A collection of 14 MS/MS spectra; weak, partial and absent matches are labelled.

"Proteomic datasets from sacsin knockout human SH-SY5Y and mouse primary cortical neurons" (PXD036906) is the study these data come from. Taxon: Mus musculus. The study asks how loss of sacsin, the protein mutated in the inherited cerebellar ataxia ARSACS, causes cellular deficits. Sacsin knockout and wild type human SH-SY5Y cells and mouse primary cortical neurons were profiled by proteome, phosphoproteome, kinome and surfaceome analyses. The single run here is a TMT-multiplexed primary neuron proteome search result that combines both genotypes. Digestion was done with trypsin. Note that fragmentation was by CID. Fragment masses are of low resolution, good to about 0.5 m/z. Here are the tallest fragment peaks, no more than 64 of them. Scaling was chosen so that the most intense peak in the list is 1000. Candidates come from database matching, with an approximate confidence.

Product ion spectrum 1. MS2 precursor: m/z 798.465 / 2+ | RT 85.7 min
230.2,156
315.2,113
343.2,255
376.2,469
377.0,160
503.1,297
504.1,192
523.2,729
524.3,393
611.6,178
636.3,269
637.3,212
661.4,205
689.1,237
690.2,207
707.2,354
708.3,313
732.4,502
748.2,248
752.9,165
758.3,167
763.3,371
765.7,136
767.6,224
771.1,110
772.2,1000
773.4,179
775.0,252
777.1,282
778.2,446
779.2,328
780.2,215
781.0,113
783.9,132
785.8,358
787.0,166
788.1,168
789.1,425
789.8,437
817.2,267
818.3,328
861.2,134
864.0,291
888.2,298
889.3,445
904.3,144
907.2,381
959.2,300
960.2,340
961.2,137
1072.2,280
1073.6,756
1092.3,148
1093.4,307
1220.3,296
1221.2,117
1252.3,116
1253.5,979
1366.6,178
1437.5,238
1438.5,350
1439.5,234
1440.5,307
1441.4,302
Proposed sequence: (+229.16)-IC(+57.02)WQAAIFK(+229.16) picked at isotope +1
ID confidence: 0.70
Other possibilities: (+229.16)-IC(+57.02)WQ(+0.98)AAIFK(+229.16) - 0.30
Either deamidation, or the instrument picked a heavier isotope.
Protein: Phosphatidylinositol 4-kinase alpha (Pi4ka, E9Q3L2) | Residues: 1845-1853 | Protein's organism: Mus musculus
Peak annotations under the best match:
  315.2 a1
  343.2 b1
  376.2 y1
  377.0 y1 isotope
  503.1 b2
  523.2 y2
  636.3 y3
  689.1 b3
  707.2 y4
  778.2 y5
  789.1 p-18^2
  789.8 p-17^2
  817.2 b4
  888.2 b5
  959.2 b6
  1072.2 b7
  1092.3 y7
  1252.3 y8

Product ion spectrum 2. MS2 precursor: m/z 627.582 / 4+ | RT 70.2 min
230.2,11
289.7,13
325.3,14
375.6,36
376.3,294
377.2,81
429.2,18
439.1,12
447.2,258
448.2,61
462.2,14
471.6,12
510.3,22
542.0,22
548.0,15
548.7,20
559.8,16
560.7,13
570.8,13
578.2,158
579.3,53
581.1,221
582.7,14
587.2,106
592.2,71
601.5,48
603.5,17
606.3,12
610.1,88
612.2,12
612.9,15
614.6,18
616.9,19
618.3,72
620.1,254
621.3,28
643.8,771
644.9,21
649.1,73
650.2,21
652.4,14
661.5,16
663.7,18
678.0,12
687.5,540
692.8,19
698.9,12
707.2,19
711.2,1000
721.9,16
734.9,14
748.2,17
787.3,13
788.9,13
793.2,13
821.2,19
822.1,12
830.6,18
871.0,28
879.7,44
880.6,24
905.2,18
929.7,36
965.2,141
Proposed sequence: (+229.16)-VENQHDYQDITSVVAMAK(+229.16) picked at isotope +1
ID confidence: 0.75
Other possibilities: anything else - 0.25
Peak annotations:
  376.3 y1
  377.2 y1 isotope
  447.2 y2
  448.2 y2 isotope
  578.2 y3
  579.3 y3 isotope
  649.1 y4
  650.2 y4 isotope
  871.0 b13-18^2
  879.7 b13^2
  929.7 b14^2
  965.2 b15^2

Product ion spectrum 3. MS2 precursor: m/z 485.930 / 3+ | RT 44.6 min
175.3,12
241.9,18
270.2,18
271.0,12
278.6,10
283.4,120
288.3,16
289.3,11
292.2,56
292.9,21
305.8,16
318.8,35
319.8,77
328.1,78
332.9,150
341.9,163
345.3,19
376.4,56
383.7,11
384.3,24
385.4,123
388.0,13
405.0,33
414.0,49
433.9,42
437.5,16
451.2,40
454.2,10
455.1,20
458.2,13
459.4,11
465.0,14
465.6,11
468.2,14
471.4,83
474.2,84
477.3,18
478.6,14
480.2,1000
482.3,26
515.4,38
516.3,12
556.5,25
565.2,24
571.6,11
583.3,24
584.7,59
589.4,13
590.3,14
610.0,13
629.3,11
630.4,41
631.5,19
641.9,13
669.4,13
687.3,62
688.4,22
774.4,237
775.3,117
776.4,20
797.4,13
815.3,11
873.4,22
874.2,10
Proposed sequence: (+229.16)-DHTVSGN(+0.98)GLGIR
ID confidence: 0.90
Calculated mass: 1454.7680 Da | Matched intensity: 71% | Protein: Protein piccolo (Pclo, Q9QYX7) | Residues: 4433-4444 | Protein's organism: Mus musculus
Peak annotations:
  283.4 b3-18^2
  292.2 b3^2
  332.9 b4-18^2
  341.9 b4^2
  385.4 b5^2
  471.4 b7^2
  480.2 p-18^3
  482.3 b2
  515.4 y5
  516.3 y5 isotope
  565.2 b3-18
  583.3 b3
  584.7 b10^2
  630.4 y6
  631.5 y6 isotope
  687.3 y7
  688.4 y7 isotope
  774.4 y8
  775.3 y8 isotope
  873.4 y9
  874.2 y9 isotope

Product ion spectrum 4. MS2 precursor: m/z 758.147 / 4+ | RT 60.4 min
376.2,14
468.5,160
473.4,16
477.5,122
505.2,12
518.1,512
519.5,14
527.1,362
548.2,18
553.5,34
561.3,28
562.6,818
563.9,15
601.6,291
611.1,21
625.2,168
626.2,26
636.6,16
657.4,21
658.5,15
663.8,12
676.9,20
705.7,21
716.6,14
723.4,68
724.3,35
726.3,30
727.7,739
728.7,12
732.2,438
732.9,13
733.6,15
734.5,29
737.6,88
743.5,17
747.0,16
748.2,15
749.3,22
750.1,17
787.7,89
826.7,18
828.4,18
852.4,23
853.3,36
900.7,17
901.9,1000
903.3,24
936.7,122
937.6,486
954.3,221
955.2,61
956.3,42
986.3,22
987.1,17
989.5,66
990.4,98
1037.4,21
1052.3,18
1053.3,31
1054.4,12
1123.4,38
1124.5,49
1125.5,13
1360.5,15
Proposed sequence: (+229.16)-NLPAVQTVAPMPEDSAENM(+57.02)SITAK(+229.16)
ID confidence: 0.35
Other possibilities: anything else - 0.65
Peak annotations:
  468.5 y6^2
  477.5 b7^2
  625.2 b4
  626.2 b4 isotope
  852.4 b6
  936.7 y6
  954.3 y15^2
  989.5 y16^2
  990.4 b17^2
  1123.4 b9

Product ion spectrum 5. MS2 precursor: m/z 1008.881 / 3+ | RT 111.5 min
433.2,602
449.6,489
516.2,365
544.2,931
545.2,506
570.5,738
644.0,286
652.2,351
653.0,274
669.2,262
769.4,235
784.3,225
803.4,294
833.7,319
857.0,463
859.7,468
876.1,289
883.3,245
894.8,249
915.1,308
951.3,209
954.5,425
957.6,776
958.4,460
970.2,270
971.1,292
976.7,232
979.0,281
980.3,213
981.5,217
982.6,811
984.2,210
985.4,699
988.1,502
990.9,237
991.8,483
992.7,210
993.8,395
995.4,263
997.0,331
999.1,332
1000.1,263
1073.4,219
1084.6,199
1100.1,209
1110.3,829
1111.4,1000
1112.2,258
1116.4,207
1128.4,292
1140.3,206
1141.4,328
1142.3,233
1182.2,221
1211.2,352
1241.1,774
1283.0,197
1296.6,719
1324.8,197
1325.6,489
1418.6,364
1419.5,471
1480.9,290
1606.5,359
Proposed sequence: (+229.16)-ASGVPQLVEPVLWDYGADLDVHGK(+229.16) picked at isotope +1
ID confidence: 0.99
Calculated mass: 3022.6170 Da | Matched intensity: 32% | Protein: Hexosaminidase D (Hexd, Q3U4H6) | Residues: 211-234 | Protein's organism: Mus musculus
Peak annotations:
  433.2 y2
  544.2 b4
  570.5 y3
  669.2 y4
  769.4 b6
  784.3 y5
  803.4 b13^2 or y12^2
  859.7 y13^2
  957.6 y15^2
  971.1 b16^2
  981.5 b8
  995.4 y7-17
  1128.4 y18^2
  1140.3 y9
  1241.1 y20^2
  1296.6 b22^2
  1324.8 b23^2
  1418.6 y11

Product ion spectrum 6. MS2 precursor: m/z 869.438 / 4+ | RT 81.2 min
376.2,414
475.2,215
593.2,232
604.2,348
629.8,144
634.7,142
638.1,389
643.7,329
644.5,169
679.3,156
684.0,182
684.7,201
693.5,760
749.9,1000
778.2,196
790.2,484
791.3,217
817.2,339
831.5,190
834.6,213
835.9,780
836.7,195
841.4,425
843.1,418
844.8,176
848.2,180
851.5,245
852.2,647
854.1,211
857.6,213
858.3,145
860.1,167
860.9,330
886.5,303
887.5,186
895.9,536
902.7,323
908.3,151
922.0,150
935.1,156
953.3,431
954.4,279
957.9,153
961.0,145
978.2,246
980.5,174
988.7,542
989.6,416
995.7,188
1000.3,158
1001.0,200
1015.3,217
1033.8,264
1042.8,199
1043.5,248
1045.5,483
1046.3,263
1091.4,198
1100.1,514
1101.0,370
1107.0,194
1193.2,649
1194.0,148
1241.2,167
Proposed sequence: (+229.16)-DRFTGESYTVLGDTAIEN(+0.98)GQHYWEVK(+229.16)
ID confidence: 0.90
Calculated mass: 3473.7145 Da | Matched intensity: 50% | Protein: FSD1-like protein (Fsd1l, Q8BYN5) | Residues: 343-368 | Protein's organism: Mus musculus
Peak annotations:
  376.2 y1
  475.2 y2
  593.2 b8^2
  604.2 y3
  643.7 b9^2
  693.5 b10^2
  749.9 b11^2
  778.2 b12^2 or a5
  790.2 y4
  791.3 y4 isotope
  835.9 b13^2
  886.5 b14^2
  895.9 b22^3
  902.7 y13^2
  922.0 b15^2
  953.3 y5
  954.4 y5 isotope
  957.9 b23^3
  988.7 y15^2
  1001.0 b24^3
  1033.8 b25^3 or b17-18^2
  1042.8 b17^2
  1045.5 y16^2
  1193.2 b20^2

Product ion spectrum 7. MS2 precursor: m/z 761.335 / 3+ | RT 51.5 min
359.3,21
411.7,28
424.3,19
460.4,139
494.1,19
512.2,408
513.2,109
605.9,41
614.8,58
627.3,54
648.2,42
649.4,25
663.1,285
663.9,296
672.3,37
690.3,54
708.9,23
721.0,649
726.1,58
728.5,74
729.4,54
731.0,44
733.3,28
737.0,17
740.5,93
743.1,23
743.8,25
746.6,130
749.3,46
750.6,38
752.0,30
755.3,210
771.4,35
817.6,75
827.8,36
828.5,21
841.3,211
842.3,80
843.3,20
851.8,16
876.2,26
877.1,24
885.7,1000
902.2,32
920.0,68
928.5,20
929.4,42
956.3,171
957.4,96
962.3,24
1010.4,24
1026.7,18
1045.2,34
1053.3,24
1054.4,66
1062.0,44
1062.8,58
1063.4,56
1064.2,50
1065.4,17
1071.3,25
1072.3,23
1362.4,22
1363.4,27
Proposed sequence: (+229.16)-EC(+57.02)ERDYQDDTLDSYSR picked at isotope +1
ID confidence: 0.99
Calculated mass: 2279.9804 Da | Matched intensity: 66% | Protein: YLP motif-containing protein 1 (Ylpm1, D3YWX2) | Residues: 1224-1239 | Protein's organism: Mus musculus
Peak annotations:
  359.3 b1
  460.4 b5^2
  512.2 y4
  513.2 y4 isotope
  627.3 y5
  648.2 b3
  663.1 b8^2
  721.0 b9^2
  740.5 y6
  755.3 p-18^3
  771.4 b10^2
  817.6 y13^2
  841.3 y7
  842.3 y7 isotope
  885.7 b12^2
  956.3 y8
  957.4 y8 isotope
  1010.4 b14^2
  1362.4 y11

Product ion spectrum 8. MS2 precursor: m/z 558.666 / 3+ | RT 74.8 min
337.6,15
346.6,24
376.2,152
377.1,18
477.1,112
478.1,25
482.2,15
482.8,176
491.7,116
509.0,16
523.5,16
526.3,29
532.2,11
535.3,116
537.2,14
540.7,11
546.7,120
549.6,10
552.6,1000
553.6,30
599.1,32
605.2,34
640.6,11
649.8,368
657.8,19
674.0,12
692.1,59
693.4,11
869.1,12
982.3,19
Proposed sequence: (+229.16)-PAPSISSISQTK(+229.16)
ID confidence: 0.99
Calculated mass: 1672.9765 Da | Matched intensity: 92% | Protein: Neurobeachin (Nbea, Q9EPN1) | Residues: 1718-1729 | Protein's organism: Mus musculus
Peak annotations:
  346.6 y4^2
  376.2 y1
  377.1 y1 isotope
  477.1 y2
  478.1 y2 isotope
  482.8 b8-18^2
  491.7 b8^2
  526.3 b9-18^2
  535.3 b9^2
  546.7 y8^2
  552.6 p-18^3
  599.1 b10^2
  605.2 y3
  649.8 b11^2
  692.1 y4

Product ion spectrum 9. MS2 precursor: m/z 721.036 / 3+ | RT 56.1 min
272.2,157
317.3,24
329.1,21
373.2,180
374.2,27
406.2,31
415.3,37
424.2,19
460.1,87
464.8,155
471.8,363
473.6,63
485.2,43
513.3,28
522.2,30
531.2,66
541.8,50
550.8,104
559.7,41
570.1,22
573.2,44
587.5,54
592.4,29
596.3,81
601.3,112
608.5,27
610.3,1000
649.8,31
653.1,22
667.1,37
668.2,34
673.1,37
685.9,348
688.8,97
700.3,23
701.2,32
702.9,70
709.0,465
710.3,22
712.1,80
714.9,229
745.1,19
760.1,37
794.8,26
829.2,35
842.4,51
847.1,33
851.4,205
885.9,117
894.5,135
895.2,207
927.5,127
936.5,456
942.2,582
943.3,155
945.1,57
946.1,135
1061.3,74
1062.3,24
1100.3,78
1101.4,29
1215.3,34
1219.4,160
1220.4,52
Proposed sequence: (+229.16)-SPASTSSVN(+0.98)GTPGSQLSTPR
ID confidence: 0.99
Calculated mass: 2160.0861 Da | Matched intensity: 64% | Protein: Serine/threonine-protein kinase DCLK1 (Dclk1, Q9JLM8) | Residues: 307-326 | Protein's organism: Mus musculus
Peak annotations:
  272.2 y2
  373.2 y3
  374.2 y3 isotope
  460.1 y4
  471.8 y9^2
  485.2 b3
  522.2 y10^2
  550.8 y11^2 or b10-18^2
  559.7 b10^2
  573.2 y5
  601.3 b11-18^2
  610.3 b11^2
  673.1 b5
  714.9 p-18^3
  760.1 b6
  794.8 b15^2
  829.2 b7-18
  851.4 b16^2
  885.9 b17-18^2
  895.2 b17^2
  936.5 b18-18^2
  942.2 y9
  943.3 y9 isotope
  1061.3 b9
  1062.3 b9 isotope
  1215.3 y12
  1219.4 b11
  1220.4 b11 isotope

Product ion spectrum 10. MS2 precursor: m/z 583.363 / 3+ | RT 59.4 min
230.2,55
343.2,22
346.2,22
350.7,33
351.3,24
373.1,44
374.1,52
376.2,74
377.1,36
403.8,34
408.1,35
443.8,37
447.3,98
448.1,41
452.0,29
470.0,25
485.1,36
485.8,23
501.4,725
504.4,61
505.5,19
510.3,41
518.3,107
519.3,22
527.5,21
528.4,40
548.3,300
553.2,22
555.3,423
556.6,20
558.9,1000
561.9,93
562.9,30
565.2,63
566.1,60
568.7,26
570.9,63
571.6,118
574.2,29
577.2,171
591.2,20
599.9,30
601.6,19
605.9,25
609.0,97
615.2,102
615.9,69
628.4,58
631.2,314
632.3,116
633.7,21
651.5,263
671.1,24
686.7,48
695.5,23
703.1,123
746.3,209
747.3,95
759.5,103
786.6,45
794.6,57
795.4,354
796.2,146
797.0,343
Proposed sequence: (+229.16)-IK(+229.16)WDDLAAK(+229.16) picked at isotope +1
ID confidence: 0.99
Calculated mass: 1746.0648 Da | Matched intensity: 46% | Protein: Ribosomal protein S6 kinase alpha-5 (Rps6ka5, Q8C050) | Residues: 320-328 | Protein's organism: Mus musculus
Peak annotations:
  343.2 b1
  376.2 y1
  447.3 y2
  501.4 b4^2
  518.3 y3
  519.3 y3 isotope
  558.9 b5^2
  577.2 p-18^3
  615.2 b6^2
  631.2 y4
  632.3 y4 isotope
  703.1 y8^2
  746.3 y5
  747.3 y5 isotope

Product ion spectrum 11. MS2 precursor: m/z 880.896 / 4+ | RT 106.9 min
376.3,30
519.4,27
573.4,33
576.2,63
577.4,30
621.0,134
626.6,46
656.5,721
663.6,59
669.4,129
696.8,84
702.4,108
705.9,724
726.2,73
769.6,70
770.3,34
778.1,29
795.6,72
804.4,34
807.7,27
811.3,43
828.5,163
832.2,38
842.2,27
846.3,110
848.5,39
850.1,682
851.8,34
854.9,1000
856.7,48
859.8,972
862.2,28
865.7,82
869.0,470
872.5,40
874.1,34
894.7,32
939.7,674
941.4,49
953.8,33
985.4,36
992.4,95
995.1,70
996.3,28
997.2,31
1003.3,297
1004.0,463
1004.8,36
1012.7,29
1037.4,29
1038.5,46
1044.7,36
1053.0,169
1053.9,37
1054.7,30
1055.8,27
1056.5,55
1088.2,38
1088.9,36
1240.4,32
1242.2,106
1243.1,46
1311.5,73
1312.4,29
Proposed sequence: (+229.16)-QFASWFDEAVQC(+57.02)PDIGEANAM(+57.02)C(+57.02)VATC(+57.02)TR
ID confidence: 0.25
Other possibilities: (+229.16)-QFASWFDEAVQC(+57.02)PD(+57.02)IGEANAMC(+57.02)VATC(+57.02)TR - 0.05; anything else - 0.70
These differ only in where the modification sits.
Peak annotations under the best match:
  576.2 b3
  621.0 y10^2 or b8^2
  656.5 y11^2 or b9^2
  705.9 b10^2
  1003.3 b15-18^2
  1037.4 y8-18

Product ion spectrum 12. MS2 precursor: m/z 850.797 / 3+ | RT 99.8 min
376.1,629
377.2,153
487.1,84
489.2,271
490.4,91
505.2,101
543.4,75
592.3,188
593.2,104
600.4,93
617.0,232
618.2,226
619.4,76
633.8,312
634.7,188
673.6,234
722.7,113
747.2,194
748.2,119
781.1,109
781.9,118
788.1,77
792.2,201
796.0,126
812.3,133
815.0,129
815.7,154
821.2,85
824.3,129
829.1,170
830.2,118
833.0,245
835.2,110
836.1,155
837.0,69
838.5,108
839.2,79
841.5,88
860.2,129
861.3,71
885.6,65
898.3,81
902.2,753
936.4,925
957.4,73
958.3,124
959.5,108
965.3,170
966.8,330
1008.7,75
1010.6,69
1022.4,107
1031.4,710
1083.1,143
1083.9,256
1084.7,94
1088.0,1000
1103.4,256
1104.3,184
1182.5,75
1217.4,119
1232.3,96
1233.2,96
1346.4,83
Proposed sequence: (+229.16)-DYLGNPTIEIDTQLEELK(+229.16) picked at isotope +1
ID confidence: 0.98
Calculated mass: 2548.3678 Da | Matched intensity: 53% | Protein: Nesprin-1 (Syne1, Q6ZWR6) | Residues: 5342-5359 | Protein's organism: Mus musculus
Peak annotations:
  376.1 y1
  377.2 y1 isotope
  489.2 y2
  490.4 y2 isotope
  617.0 b9^2
  618.2 y3
  747.2 y4
  748.2 y4 isotope
  792.2 b5
  860.2 y5
  902.2 b14^2
  936.4 y14^2
  957.4 b15-18^2
  966.8 b15^2
  1031.4 b16^2
  1088.0 b17^2
  1103.4 b8 or y17^2
  1232.3 b9

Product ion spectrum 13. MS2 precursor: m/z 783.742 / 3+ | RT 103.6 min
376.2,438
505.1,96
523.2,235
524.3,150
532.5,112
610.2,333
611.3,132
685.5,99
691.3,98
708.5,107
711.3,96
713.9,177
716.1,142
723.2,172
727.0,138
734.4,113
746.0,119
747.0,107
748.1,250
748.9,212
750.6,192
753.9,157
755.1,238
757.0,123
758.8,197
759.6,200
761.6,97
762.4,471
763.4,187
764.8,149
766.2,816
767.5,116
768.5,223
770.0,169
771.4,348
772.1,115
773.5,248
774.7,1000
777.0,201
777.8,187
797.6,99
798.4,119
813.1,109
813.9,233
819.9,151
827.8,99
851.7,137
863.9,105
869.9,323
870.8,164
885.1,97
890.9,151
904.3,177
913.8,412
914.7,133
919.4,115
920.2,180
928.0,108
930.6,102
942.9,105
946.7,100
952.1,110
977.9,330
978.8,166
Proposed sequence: (+229.16)-ALYDFLGENEDELSFK(+229.16) picked at isotope +1
ID confidence: 0.85
Other possibilities: anything else - 0.15
Calculated mass: 2347.1989 Da | Matched intensity: 18% | Protein: SH3 domain-containing protein 19 (Sh3d19, Q91X43) | Residues: 736-751 | Protein's organism: Mus musculus
Peak annotations:
  376.2 y1
  523.2 y2
  610.2 y3
  611.3 y3 isotope
  691.3 b10^2
  869.9 b13^2
  913.8 b14^2
  977.9 b15-18^2

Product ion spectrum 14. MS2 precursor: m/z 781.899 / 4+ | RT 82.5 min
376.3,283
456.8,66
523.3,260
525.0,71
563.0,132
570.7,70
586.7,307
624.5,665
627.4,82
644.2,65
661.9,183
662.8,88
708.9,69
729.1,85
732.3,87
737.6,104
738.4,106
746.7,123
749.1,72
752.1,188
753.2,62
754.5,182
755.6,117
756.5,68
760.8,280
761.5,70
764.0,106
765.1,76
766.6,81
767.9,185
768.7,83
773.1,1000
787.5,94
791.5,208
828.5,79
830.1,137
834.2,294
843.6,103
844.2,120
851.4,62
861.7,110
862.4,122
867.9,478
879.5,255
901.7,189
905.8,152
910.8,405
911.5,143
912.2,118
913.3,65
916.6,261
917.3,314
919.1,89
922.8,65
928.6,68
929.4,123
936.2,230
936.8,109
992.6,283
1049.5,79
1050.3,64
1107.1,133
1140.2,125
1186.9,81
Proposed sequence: (+229.16)-QHPHC(+57.02)YVQYMIAIINNC(+57.02)QTFK(+229.16) picked at isotope +1
ID confidence: 0.98
Calculated mass: 3122.5658 Da | Matched intensity: 34% | Protein: Exocyst complex component 3 (Exoc3, Q6KAR6) | Residues: 491-511 | Protein's organism: Mus musculus
Peak annotations:
  376.3 y1
  456.8 y5^2
  523.3 y2
  570.7 y7^2
  586.7 b12^3
  624.5 y3
  627.4 y8^2
  787.5 b10^2
  834.2 b18^3
  844.2 b11^2
  867.9 b19^3
  879.5 b12^2
  936.2 b13^2
  992.6 b14^2
  1049.5 b15^2
  1186.9 b17^2